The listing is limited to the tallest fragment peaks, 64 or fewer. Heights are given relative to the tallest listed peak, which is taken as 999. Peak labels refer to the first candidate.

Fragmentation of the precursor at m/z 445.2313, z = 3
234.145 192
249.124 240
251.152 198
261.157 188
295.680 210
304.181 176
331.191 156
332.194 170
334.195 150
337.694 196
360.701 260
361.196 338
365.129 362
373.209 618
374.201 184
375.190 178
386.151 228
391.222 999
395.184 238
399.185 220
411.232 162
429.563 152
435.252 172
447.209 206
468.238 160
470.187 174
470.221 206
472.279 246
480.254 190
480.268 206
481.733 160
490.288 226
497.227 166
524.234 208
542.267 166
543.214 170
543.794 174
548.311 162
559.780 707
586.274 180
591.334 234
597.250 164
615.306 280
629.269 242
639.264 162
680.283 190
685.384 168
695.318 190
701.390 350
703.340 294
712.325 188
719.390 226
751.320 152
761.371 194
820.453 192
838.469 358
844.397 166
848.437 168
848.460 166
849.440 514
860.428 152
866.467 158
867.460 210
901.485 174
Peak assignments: no ion series assigned
Best hit: none found

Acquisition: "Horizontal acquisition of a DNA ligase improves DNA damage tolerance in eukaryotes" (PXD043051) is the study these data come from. Biological source: Adineta vaga. Experimental condition: material: whole animal soluble protein extract. Protein cleavage by trypsin. Run on timsTOF Pro.